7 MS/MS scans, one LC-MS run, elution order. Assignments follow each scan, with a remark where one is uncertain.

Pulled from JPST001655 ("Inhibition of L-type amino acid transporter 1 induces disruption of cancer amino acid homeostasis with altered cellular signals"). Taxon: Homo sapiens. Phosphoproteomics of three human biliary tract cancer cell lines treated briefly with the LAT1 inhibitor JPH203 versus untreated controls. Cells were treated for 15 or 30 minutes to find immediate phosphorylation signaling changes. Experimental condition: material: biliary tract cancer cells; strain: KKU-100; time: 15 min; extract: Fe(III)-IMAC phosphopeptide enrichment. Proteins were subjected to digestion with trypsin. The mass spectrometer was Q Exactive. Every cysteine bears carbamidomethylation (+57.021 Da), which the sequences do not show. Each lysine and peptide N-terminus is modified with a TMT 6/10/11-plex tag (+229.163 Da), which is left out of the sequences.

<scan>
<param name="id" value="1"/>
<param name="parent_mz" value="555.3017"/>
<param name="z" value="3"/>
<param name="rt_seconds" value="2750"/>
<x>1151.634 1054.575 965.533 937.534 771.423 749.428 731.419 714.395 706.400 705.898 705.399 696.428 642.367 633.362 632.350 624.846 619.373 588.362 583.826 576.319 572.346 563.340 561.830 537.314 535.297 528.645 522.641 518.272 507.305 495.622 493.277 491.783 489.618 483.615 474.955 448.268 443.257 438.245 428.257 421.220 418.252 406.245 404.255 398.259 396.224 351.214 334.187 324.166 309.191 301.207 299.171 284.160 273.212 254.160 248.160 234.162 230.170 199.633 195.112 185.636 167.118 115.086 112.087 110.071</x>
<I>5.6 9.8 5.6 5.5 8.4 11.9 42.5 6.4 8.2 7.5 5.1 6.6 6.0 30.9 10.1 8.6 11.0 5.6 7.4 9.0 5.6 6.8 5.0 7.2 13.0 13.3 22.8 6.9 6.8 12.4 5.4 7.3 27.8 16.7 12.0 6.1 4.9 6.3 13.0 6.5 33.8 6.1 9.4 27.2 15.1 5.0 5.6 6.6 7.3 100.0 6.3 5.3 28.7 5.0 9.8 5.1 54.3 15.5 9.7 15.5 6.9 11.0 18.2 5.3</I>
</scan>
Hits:
- APPPSRPPPRPS(+79.97)V, probability 0.90
Modified residues: phosphorylation on S12 | Molecular formula: C69[13C]4H120N20[15N]O21P | Calculated mass: 1662.8810 Da | Error: +1.4 ppm | Bond coverage: 3 of 12
Labelled peaks: [(301.207, "b1"), (230.170, "whole tag"), (731.419, "y7-H3PO4"), (418.252, "b6²⁺"), (633.362, "b10-NH3²⁺"), (273.212, "a1"), (398.259, "b2"), (522.641, "prec-H3PO4³⁺"), (112.087, "imm(R-NH3)"), (535.297, "internal PPPSR"), (632.350, "internal PPPSRP"), (537.314, "y5-H3PO4"), (438.245, "internal PPSR"), (448.268, "internal RPPP"), (284.160, "y3-H3PO4"), (351.214, "internal RPP")]

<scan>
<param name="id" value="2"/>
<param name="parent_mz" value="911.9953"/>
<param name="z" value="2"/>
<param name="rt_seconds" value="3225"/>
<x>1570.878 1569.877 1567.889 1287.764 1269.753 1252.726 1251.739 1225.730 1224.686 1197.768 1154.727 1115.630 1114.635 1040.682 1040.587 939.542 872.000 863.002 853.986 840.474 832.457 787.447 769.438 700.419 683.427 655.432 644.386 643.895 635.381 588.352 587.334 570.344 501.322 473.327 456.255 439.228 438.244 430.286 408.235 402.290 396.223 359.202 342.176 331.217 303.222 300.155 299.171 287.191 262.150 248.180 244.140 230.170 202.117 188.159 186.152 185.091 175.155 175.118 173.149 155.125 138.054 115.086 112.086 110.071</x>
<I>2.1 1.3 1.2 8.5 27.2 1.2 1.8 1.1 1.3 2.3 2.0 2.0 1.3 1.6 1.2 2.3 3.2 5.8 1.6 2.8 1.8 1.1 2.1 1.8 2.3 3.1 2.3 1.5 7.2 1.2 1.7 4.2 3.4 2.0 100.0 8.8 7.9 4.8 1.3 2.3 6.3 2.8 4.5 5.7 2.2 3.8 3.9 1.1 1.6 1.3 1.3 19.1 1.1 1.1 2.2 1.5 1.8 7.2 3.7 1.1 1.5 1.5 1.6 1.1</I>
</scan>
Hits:
- TVAS(+79.97)IKNDPPSR, probability 0.99
Modified residues: phosphorylation on S4 | Molecular formula: C70[13C]8H134N19[15N]2O26P | Calculated mass: 1821.9756 Da | Error: +0.3 ppm | Bond coverage: 7 of 11
Labelled peaks: [(456.255, "y4"), (1269.753, "b8-H3PO4"), (230.170, "whole tag"), (439.228, "y4-NH3"), (438.244, "y4-H2O"), (175.118, "y1"), (635.381, "b8-H3PO4²⁺"), (863.002, "prec-H3PO4²⁺"), (331.217, "b1"), (430.286, "b2"), (342.176, "y3-NH3"), (570.344, "b4-H3PO4"), (501.322, "b3"), (359.202, "y3"), (402.290, "a2"), (683.427, "b5-H3PO4"), (303.222, "a1"), (1154.727, "b7-H3PO4"), (473.327, "a3"), (700.419, "internal IKND"), (587.334, "internal KND"), (112.086, "imm(R-NH3)"), (1040.682, "b6-H3PO4"), (262.150, "y2"), (185.091, "internal PS"), (244.140, "y2-H2O"), (1224.686, "y9-H3PO4")]

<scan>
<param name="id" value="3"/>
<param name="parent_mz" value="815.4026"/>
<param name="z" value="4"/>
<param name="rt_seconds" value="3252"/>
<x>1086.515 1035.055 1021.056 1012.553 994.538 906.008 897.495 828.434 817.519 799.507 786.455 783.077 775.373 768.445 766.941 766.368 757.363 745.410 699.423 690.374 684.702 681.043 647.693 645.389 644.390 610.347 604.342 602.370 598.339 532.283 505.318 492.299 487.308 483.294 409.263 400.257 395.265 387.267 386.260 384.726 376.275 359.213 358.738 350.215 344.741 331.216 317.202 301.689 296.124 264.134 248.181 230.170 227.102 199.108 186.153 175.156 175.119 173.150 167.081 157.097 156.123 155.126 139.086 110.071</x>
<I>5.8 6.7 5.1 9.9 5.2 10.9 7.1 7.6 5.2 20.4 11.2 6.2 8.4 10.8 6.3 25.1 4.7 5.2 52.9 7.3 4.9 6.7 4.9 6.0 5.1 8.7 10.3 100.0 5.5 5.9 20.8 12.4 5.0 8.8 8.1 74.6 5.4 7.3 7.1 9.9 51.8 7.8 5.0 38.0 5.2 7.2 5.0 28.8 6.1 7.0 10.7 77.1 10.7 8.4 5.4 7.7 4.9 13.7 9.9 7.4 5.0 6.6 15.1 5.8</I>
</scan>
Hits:
- EKTPS(+79.97)PKEEDEEPES(+79.97)PPEK, probability 0.95
Modified residues: phosphorylation on S5 and phosphorylation on S15 | Molecular formula: C124[13C]16H226N26[15N]4O53P2 | Calculated mass: 3257.5805 Da | Error: +0.2 ppm | Bond coverage: 8 of 18
Labelled peaks: [(602.370, "y3"), (230.170, "whole tag"), (400.257, "b3-H2O²⁺"), (699.423, "y4"), (376.275, "y1"), (350.215, "y4²⁺"), (301.689, "y3²⁺"), (505.318, "y2"), (799.507, "b3-H2O"), (492.299, "b5-H3PO4²⁺"), (906.008, "b10-H3PO4²⁺"), (768.445, "b7²⁺"), (227.102, "internal EP"), (384.726, "y5-H3PO4²⁺"), (199.108, "internal TP"), (409.263, "b3²⁺"), (359.213, "b1"), (828.434, "internal PKEED"), (331.216, "a1"), (1035.055, "b12-H3PO4²⁺"), (532.283, "b5-H2O²⁺"), (817.519, "b3"), (994.538, "y7-H3PO4"), (358.738, "b2²⁺"), (487.308, "y2-H2O")]

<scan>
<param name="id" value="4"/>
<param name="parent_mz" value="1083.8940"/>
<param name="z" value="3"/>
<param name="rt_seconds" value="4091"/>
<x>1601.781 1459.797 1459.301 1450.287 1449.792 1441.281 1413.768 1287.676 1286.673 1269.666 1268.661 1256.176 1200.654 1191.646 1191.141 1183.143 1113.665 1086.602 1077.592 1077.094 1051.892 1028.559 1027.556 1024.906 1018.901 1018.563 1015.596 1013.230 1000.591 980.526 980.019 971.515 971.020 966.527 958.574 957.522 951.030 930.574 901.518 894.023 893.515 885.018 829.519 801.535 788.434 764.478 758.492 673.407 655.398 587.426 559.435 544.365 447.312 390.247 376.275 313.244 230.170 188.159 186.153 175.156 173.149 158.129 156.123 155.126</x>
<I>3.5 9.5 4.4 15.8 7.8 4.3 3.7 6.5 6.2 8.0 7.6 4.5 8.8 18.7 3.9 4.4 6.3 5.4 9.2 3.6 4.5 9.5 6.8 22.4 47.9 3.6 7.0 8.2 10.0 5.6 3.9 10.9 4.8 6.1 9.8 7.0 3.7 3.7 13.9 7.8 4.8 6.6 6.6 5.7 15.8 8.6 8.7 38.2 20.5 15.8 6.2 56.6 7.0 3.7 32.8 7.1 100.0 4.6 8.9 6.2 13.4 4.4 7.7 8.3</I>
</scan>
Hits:
- KGNAEGS(+79.97)S(+79.97)DEEGKLVIDEPAK, probability 0.90
Modified residues: phosphorylation on S7 and phosphorylation on S8 | Molecular formula: C122[13C]16H231N29[15N]4O51P2 | Calculated mass: 3248.6390 Da | Error: +6.5 ppm | Bond coverage: 15 of 20
Labelled peaks: [(230.170, "whole tag"), (544.365, "y3"), (673.407, "y4"), (376.275, "y1"), (655.398, "y4-H2O"), (587.426, "b1"), (788.434, "y5"), (901.518, "y6"), (1000.591, "y7"), (958.574, "b5"), (758.492, "b3"), (764.478, "y10²⁺"), (894.023, "y12²⁺ 13C"), (447.312, "y2"), (1015.596, "b6"), (1113.665, "y8"), (559.435, "a1"), (893.515, "y12²⁺"), (951.030, "y13²⁺"), (930.574, "a5")]

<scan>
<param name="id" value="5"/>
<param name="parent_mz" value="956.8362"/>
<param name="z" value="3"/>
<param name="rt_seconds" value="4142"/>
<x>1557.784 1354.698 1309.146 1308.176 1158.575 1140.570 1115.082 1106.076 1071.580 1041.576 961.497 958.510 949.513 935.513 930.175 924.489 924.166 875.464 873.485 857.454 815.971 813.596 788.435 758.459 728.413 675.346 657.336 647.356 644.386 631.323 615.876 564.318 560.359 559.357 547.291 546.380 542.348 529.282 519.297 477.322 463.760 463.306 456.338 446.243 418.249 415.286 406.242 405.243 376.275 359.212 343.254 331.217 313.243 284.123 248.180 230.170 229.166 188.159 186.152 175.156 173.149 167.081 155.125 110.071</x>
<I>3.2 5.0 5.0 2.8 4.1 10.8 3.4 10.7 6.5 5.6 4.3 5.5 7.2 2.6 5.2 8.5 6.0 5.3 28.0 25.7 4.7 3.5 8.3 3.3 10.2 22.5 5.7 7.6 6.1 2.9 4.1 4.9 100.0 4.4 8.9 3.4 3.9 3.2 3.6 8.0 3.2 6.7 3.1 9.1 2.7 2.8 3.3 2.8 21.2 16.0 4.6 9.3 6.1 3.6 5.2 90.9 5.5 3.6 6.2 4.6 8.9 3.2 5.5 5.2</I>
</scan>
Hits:
- ESTQLSPADLT(+79.97)EGKPTDPSK, probability 0.60
- ESTQLS(+79.97)PADLTEGKPTDPSK, probability 0.40
Same sequence; the site is what is uncertain.
Labelled peaks for the leading candidate: [(560.359, "y3"), (230.170, "whole tag"), (873.485, "y6"), (857.454, "b6-H2O"), (675.346, "b4"), (376.275, "y1"), (359.212, "b1"), (1140.570, "b9-H2O"), (1106.076, "b17-H3PO4²⁺"), (331.217, "a1"), (446.243, "b2"), (547.291, "b3"), (788.435, "b5"), (647.356, "a4"), (949.513, "b14-H3PO4²⁺"), (463.306, "y2"), (644.386, "y8²⁺"), (924.166, "prec-H3PO4³⁺"), (657.336, "b4-H2O"), (875.464, "b6"), (1354.698, "b11-H3PO4"), (1158.575, "b9"), (615.876, "y7²⁺"), (542.348, "y3-H2O"), (284.123, "internal PAD"), (519.297, "a3"), (529.282, "b3-H2O"), (415.286, "internal GK"), (418.249, "a2")]

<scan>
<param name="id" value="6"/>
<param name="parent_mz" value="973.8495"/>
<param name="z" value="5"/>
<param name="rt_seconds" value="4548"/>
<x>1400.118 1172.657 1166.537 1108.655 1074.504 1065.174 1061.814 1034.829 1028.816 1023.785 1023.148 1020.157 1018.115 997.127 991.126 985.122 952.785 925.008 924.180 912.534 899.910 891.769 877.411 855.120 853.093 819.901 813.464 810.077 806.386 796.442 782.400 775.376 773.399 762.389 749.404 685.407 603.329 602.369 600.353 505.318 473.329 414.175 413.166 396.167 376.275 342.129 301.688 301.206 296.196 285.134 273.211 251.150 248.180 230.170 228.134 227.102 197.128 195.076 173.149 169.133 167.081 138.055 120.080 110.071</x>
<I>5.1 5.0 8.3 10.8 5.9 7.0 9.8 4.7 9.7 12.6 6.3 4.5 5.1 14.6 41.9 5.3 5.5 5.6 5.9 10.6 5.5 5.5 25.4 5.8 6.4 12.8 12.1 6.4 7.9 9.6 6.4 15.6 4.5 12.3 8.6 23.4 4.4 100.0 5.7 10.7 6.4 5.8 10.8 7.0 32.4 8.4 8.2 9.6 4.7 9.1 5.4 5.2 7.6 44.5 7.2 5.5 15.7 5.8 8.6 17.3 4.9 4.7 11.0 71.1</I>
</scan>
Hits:
- ANTSGDFEKDDDAYKT(+79.97)EDS(+79.97)DDIHFEPVVQM(+15.99)PEK, probability 0.40
- ANTSGDFEKDDDAY(+79.97)KTEDS(+79.97)DDIHFEPVVQM(+15.99)PEK, probability 0.30
- ANTSGDFEKDDDAY(+79.97)KT(+79.97)EDSDDIHFEPVVQM(+15.99)PEK, probability 0.20
Same sequence; the site is what is uncertain.
Labelled peaks for the leading candidate: [(602.369, "y3"), (110.071, "imm(H)"), (230.170, "whole tag"), (376.275, "y1"), (877.411, "b12²⁺"), (685.407, "y4-CH4SO"), (169.133, "internal PV-CO"), (197.128, "internal PV"), (775.376, "b6"), (819.901, "b11²⁺"), (762.389, "b10²⁺"), (813.464, "y5-CH4SO"), (120.080, "imm(F)"), (1108.655, "y8-CH4SO"), (505.318, "y2"), (912.534, "y6-CH4SO"), (301.206, "b1"), (285.134, "internal HF"), (749.404, "y4"), (301.688, "y3²⁺"), (228.134, "internal VQ"), (396.167, "internal HFE-H2O"), (782.400, "b15³⁺"), (414.175, "internal HFE"), (227.102, "internal EP"), (273.211, "a1"), (251.150, "internal IH"), (1172.657, "y8"), (296.196, "internal PVV"), (603.329, "b4")]

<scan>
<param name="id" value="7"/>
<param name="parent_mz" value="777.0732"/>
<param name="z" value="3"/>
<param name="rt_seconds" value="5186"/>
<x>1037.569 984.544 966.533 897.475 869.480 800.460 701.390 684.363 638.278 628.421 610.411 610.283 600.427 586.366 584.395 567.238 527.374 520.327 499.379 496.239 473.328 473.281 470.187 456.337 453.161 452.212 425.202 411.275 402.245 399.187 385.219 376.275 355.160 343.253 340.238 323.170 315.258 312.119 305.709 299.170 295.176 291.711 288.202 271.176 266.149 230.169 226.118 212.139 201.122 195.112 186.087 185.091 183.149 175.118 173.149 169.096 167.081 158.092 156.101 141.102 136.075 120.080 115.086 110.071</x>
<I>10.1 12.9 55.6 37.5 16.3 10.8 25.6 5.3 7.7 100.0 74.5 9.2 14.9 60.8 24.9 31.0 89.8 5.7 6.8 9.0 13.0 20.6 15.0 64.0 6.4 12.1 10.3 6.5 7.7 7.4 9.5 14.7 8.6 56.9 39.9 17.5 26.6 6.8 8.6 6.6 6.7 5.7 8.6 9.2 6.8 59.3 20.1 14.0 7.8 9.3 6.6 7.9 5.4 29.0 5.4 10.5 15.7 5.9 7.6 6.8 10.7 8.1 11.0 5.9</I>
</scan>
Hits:
- ILATPPQEDAPS(+79.97)VDIANIR, probability 0.98
Modified residues: phosphorylation on S12 | Molecular formula: C96[13C]4H167N25[15N]O35P | Calculated mass: 2328.1929 Da | Error: +2.1 ppm | Bond coverage: 11 of 18
Labelled peaks: [(628.421, "b4"), (527.374, "b3"), (610.411, "b4-H2O"), (456.337, "b2"), (586.366, "y5"), (230.169, "whole tag"), (343.253, "b1"), (966.533, "y9-H3PO4"), (567.238, "internal PPQED"), (175.118, "y1"), (315.258, "a1"), (701.390, "y6"), (473.281, "y4"), (226.118, "internal PQ"), (323.170, "internal PPQ"), (869.480, "y8-H3PO4"), (470.187, "internal PQED"), (600.427, "a4"), (452.212, "internal PPQE"), (800.460, "y7"), (169.096, "internal AP"), (1037.569, "y10-H3PO4"), (385.219, "y3-NH3"), (195.112, "internal PP"), (271.176, "y2-NH3"), (355.160, "internal PQE"), (288.202, "y2"), (402.245, "y3"), (638.278, "internal PPQEDA"), (499.379, "a3"), (141.102, "internal AP-CO"), (299.170, "internal IAN"), (186.087, "internal AN"), (158.092, "y1-NH3"), (684.363, "y6-NH3")]